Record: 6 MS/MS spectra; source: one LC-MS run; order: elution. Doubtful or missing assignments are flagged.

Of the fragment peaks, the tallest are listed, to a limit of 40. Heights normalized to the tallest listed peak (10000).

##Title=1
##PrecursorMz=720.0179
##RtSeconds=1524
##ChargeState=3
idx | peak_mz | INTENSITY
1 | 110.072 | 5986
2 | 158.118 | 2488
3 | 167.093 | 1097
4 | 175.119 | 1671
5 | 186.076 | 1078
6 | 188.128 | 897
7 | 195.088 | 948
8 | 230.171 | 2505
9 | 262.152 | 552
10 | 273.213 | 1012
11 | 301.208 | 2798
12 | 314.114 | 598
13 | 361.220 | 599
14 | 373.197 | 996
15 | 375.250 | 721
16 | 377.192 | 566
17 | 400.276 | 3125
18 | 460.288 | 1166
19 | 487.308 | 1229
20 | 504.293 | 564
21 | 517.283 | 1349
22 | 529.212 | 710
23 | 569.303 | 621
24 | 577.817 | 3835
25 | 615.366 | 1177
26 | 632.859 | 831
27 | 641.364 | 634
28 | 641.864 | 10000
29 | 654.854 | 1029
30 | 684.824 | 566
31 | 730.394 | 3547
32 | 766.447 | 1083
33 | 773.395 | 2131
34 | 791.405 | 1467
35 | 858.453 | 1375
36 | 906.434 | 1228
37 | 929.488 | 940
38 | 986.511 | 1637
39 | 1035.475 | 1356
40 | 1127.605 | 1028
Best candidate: (+229.16)-AVSQDQAGHEDW(+15.99)EVVSR
Confidence: 0.75
Could also be: anything else 0.25
Peak identities:
  175.119 y1
  262.152 y2
  361.220 y3
  460.288 y4
  791.405 y6
  906.434 y7
  1035.475 y8
  301.208 b1
  400.276 b2
  487.308 b3
  615.366 b4
  730.394 b5
  858.453 b6
  929.488 b7
  986.511 b8
  773.395 y6-H2O
  273.213 a1
  167.093 internal GH-CO
  195.088 internal GH
  110.072 H immonium
  230.171 cleaved tag

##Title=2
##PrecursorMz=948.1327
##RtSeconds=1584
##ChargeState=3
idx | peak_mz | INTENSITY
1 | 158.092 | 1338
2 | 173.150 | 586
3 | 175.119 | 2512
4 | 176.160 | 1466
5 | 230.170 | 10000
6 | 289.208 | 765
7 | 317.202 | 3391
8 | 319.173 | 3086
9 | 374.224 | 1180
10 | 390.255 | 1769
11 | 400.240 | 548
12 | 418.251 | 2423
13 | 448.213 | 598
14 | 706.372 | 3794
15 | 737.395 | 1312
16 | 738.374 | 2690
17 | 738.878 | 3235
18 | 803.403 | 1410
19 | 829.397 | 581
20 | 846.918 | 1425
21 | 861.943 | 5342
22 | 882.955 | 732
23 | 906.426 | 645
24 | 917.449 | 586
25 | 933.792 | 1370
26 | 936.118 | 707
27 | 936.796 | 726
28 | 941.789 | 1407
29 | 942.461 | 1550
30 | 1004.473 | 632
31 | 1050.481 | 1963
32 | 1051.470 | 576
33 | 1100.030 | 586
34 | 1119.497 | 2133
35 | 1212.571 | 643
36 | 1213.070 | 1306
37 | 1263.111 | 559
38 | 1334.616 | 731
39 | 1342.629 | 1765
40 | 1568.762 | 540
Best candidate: (+229.16)-STPESGESDK(+229.16)ESVGSSSLGNEGSR via the M+1 peak
Confidence: 0.99
Could also be: n/a
Peak identities:
  175.119 y1
  319.173 y3
  448.213 y4
  906.426 y9
  1050.481 y11
  861.943 y15^2
  1212.571 y22^2
  317.202 b1
  418.251 b2
  917.449 b7
  1004.473 b8
  1119.497 b9
  738.878 b10^2
  803.403 b11^2
  846.918 b12^2
  158.092 y1-NH3
  400.240 b2-H2O
  289.208 a1
  390.255 a2
  941.789 precursor-H2O^3
  230.170 cleaved tag
  1213.070 y22^2 M+1

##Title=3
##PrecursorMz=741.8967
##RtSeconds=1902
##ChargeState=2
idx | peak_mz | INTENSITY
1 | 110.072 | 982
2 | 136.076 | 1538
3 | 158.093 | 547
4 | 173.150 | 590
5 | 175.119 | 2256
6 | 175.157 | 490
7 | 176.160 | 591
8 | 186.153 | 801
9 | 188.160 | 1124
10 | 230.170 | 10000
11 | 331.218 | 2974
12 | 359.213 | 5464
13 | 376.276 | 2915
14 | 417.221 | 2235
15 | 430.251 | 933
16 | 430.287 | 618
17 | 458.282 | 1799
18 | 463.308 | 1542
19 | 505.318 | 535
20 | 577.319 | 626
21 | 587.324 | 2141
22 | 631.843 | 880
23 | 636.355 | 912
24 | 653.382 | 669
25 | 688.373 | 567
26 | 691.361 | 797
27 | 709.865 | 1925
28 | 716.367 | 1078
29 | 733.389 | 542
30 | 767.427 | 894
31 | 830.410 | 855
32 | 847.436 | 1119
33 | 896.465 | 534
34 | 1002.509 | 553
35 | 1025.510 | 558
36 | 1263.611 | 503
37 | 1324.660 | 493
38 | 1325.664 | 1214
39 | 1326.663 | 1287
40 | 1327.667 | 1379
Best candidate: (+229.16)-EVEENW(+3.99)SK(+229.16)
Confidence: 0.90
Could also be: n/a
Peak identities:
  376.276 y1
  463.308 y2
  653.382 y3
  767.427 y4
  896.465 y5
  1025.510 y6
  359.213 b1
  458.282 b2
  587.324 b3
  716.367 b4
  830.410 b5
  636.355 y3-NH3
  331.218 a1
  430.287 a2
  688.373 a4
  733.389 precursor-NH3^2
  230.170 cleaved tag

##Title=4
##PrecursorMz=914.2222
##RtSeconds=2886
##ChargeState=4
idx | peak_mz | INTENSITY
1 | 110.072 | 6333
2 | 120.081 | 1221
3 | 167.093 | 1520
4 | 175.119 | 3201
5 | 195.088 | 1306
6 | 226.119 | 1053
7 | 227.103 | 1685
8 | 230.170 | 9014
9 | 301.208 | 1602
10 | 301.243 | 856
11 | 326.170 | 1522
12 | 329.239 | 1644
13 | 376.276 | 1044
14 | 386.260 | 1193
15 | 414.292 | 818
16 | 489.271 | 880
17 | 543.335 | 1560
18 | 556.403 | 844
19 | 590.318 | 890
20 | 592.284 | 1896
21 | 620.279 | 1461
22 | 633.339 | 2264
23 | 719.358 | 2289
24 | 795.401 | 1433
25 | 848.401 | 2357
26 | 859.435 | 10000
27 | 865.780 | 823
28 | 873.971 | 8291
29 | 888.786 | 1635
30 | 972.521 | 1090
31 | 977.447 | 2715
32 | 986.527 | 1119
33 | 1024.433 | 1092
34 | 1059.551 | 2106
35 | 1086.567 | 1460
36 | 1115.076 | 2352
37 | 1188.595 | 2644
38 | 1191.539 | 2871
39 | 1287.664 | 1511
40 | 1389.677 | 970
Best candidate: (+229.16)-VC(+57.02)TEEEVDVVK(+229.16)PQAEGHVESIPEVVMER via the M+1 peak
Confidence: 0.99
Could also be: n/a
Peak identities:
  175.119 y1
  633.339 y5
  859.435 y7
  972.521 y8
  1059.551 y9
  1188.595 y10
  1287.664 y11
  329.239 b1
  489.271 b2
  590.318 b3
  719.358 b4
  848.401 b5
  977.447 b6
  1191.539 b8
  1389.677 b10
  873.971 b11^2
  986.527 b13^2
  1086.567 b15^2
  1115.076 b16^2
  301.243 a1
  167.093 internal GH-CO
  195.088 internal GH
  226.119 internal PQ
  227.103 internal PE
  326.170 internal PEV
  556.403 internal VVK(+229.16)
  620.279 internal PQAEGH
  110.072 H immonium
  230.170 cleaved tag

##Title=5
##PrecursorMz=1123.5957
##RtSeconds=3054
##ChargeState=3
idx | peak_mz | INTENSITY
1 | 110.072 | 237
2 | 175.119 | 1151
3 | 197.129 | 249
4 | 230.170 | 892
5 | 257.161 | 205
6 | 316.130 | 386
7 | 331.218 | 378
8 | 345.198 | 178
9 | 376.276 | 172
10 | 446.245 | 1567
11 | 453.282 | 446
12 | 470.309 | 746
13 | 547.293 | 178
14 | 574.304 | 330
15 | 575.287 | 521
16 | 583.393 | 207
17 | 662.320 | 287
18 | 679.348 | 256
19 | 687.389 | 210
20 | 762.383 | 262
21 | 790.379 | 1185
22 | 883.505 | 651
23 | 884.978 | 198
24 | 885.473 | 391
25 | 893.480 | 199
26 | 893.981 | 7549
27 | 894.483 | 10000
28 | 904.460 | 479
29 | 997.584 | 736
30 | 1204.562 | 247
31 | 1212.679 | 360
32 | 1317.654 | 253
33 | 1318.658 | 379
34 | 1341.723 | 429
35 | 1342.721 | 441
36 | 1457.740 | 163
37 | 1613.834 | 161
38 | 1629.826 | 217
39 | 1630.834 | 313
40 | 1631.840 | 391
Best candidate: (+229.16)-DTQLHLDDALRGQDDLK(+229.16)EQLAMVER via the M+1 peak
Confidence: 0.85
Could also be: anything else 0.15
Peak identities:
  175.119 y1
  345.198 b1
  446.245 b2
  574.304 b3
  687.389 b4
  904.460 b14^2
  893.480 y13-H2O^2
  575.287 b8-H2O^2
  110.072 H immonium
  230.170 cleaved tag
  893.981 y13-H2O^2 M+1
  894.483 y13-H2O^2 M+2

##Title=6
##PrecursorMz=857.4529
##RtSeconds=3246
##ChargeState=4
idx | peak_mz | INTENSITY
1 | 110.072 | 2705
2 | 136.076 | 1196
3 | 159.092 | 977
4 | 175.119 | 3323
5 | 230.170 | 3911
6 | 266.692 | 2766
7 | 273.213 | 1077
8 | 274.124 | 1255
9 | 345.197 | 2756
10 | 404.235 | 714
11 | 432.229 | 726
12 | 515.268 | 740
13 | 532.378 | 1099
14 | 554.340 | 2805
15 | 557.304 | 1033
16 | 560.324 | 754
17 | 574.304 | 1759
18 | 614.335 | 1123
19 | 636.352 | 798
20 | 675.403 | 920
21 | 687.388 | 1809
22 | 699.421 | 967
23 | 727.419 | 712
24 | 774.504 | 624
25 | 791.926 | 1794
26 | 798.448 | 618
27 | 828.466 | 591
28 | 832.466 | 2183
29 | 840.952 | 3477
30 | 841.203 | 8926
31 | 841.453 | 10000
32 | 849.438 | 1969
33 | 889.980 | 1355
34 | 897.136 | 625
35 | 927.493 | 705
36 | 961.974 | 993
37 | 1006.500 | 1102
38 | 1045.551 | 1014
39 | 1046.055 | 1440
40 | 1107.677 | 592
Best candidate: (+229.16)-DSM(+15.99)VLTWTRPVDDGGAEIEGYILEK(+229.16)R via the M+2 peak
Confidence: 0.75
Could also be: (+229.16)-DSMVLTW(+15.99)TRPVDDGGAEIEGYILEK(+229.16)R via the M+2 peak 0.10
Same sequence; the site is what is uncertain.
Peak identities under the best match:
  175.119 y1
  532.378 y2
  266.692 y2^2
  774.504 y4
  1107.677 y7
  554.340 y7^2
  675.403 y9^2
  832.466 y13^2
  889.980 y14^2
  1045.551 y17^2
  345.197 b1
  432.229 b2
  515.268 b3-CH4SO
  614.335 b4-CH4SO
  727.419 b5-CH4SO
  828.466 b6-CH4SO
  404.235 a2
  840.952 precursor-CH4SO^4
  136.076 Y immonium
  159.092 W immonium
  230.170 cleaved tag
  841.203 precursor-CH4SO^4 M+1
  841.453 precursor-CH4SO^4 M+2
  1046.055 y17^2 M+1

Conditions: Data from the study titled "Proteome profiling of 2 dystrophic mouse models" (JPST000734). The origin of the sample is Mus musculus. Conditions of this sample: strain: C57BL/6 background; material: tibialis anterior muscle; health: mixed: healthy and Duchenne muscular dystrophy models; multiplexed genotypes: wild type, mdx, mdx52 (3 mice each); fraction: IEF fraction 32. enzyme=trypsin. Mass spectrometer Q Exactive, fragmentation HCD.